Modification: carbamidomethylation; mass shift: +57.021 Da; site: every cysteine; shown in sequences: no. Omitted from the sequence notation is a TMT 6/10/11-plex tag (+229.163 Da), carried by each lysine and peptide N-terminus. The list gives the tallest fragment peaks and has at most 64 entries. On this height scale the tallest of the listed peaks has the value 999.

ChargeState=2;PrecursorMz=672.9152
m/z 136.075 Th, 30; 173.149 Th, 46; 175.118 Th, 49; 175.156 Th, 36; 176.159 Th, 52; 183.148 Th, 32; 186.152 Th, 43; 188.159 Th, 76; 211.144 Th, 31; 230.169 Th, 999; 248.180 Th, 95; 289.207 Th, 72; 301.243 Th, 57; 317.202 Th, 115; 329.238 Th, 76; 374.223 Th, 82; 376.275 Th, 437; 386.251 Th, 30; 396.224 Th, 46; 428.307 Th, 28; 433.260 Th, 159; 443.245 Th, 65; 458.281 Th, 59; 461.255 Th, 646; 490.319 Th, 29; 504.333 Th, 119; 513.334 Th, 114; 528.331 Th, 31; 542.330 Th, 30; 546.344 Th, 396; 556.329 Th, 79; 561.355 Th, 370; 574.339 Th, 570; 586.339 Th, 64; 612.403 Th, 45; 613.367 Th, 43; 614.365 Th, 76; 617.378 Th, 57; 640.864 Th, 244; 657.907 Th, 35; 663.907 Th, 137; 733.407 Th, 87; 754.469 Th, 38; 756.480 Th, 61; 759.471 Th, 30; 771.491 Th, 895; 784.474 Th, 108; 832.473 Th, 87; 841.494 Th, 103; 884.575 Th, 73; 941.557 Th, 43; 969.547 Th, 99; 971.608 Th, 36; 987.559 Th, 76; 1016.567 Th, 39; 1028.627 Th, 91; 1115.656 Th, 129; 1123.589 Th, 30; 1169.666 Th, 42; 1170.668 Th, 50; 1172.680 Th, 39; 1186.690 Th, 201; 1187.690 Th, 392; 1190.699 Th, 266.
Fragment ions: int. LP-CO (183.148), int. LP (211.144), cleaved tag (230.169), a1+ (289.207), b1+ (317.202), b2+ (374.223), y1+ (376.275), y5++ (386.251), int. PLGQ (396.224), a3+ (433.260), b3-H2O+ (443.245), b3+ (461.255), y2+ (504.333), a4+ (546.344), b4-H2O+ (556.329), y3+ (561.355), b4+ (574.339), precursor-H2O++ (663.907), y5-NH3+ (754.469), a6+ (756.480), y5+ (771.491), b6+ (784.474), b7+ (841.494), y6+ (884.575), a8+ (941.557), b8+ (969.547), y7+ (971.608), y8+ (1028.627)
Peptide call: SGSLPLGQK
Estimated confidence: firm, 99%
PTMs: only the fixed ones
Chemical formula: C54[13C]8H107N13[15N]2O17
Calculated mass: 1343.8178 Da
Error: -1.5 ppm
Share of listed intensity explained: 67%
Cleavages seen: 7 of 8
Protein: Ankyrin repeat and LEM domain-containing protein 2 (Ankle2, Q6P1H6)
Residues: 687-695
Taxon: Mus musculus
Neutral mass: 1343.816 Da
Stretches of unproven order: P5-L6

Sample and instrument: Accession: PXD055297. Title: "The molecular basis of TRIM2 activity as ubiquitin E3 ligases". Organisms in this study: Homo sapiens and Mus musculus. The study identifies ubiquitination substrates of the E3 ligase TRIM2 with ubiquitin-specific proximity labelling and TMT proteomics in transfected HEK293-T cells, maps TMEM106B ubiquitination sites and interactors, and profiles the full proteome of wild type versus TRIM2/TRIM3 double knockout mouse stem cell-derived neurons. Sample conditions: method: TMT isobaric labelling, high pH reversed-phase fractionation, nanoLC-MS/MS DDA; fraction: fraction 3. Proteolysis: trypsin. Dissociation method: HCD.